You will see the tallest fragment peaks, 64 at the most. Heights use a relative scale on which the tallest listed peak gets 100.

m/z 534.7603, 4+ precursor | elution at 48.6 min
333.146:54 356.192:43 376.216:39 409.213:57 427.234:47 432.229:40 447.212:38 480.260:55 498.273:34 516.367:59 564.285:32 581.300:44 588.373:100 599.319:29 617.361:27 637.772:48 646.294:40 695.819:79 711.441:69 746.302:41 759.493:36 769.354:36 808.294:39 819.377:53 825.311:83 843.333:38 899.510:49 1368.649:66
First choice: QNLAATFVNAFVNAGFGQDK with an aluminium ion in place of three protons (+23.958 Da); the site is not settled
Posterior probability: 40%
Could also be: none of these, 60%
Measured neutral mass: 2135.012 Da
Peak labels:
b3	356.192
b4-H2O	409.213
b4	427.234
b5-H2O	480.260
b5	498.273
b6-H2O	581.300
b6	599.319
y12-NH3++	637.772
y12++	646.294
y13++	695.819
y7	746.302
y14++	769.354
y8-NH3	843.333

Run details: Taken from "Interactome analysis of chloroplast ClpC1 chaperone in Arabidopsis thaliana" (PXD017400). This sample is of Arabidopsis thaliana origin. The peptides result from digestion with trypsin. Which instrument? Q Exactive.